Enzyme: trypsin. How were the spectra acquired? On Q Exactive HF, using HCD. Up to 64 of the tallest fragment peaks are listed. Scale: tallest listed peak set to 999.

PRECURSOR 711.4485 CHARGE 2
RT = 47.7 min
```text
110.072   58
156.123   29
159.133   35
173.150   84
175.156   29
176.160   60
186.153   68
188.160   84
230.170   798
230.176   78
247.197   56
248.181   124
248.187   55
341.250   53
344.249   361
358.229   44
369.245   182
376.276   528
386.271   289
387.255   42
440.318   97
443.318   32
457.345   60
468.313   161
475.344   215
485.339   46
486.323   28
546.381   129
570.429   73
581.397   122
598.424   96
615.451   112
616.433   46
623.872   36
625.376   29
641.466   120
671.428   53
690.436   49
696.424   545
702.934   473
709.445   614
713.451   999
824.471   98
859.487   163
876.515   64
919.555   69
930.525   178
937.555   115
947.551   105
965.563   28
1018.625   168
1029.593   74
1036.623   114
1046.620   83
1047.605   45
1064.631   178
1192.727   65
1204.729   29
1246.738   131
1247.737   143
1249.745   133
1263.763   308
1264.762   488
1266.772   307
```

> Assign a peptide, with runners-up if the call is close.
- (tmt)-RVIDYAVK(tmt)	99%

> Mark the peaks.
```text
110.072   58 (n/a)
156.123   29 (n/a)
159.133   35 (n/a)
173.150   84 (n/a)
175.156   29 (n/a)
176.160   60 (n/a)
186.153   68 (n/a)
188.160   84 (n/a)
230.170   798 (whole tag)
230.176   78 (n/a)
247.197   56 (n/a)
248.181   124 (n/a)
248.187   55 (n/a)
341.250   53 (n/a)
344.249   361 (n/a)
358.229   44 (n/a)
369.245   182 (n/a)
376.276   528 (y1)
386.271   289 (b1)
387.255   42 (n/a)
440.318   97 (n/a)
443.318   32 (n/a)
457.345   60 (a2)
468.313   161 (b2-NH3)
475.344   215 (y2)
485.339   46 (b2)
486.323   28 (n/a)
546.381   129 (y3)
570.429   73 (a3)
581.397   122 (b3-NH3)
598.424   96 (b3)
615.451   112 (n/a)
616.433   46 (n/a)
623.872   36 (n/a)
625.376   29 (n/a)
641.466   120 (n/a)
671.428   53 (n/a)
690.436   49 (n/a)
696.424   545 (b4-NH3)
702.934   473 (prec-NH3^2)
709.445   614 (y4)
713.451   999 (b4)
824.471   98 (y5)
859.487   163 (b5-NH3)
876.515   64 (b5)
919.555   69 (a6)
930.525   178 (b6-NH3)
937.555   115 (y6)
947.551   105 (b6)
965.563   28 (n/a)
1018.625   168 (a7)
1029.593   74 (b7-NH3)
1036.623   114 (y7)
1046.620   83 (b7)
1047.605   45 (n/a)
1064.631   178 (n/a)
1192.727   65 (n/a)
1204.729   29 (n/a)
1246.738   131 (n/a)
1247.737   143 (n/a)
1249.745   133 (n/a)
1263.763   308 (n/a)
1264.762   488 (n/a)
1266.772   307 (n/a)
```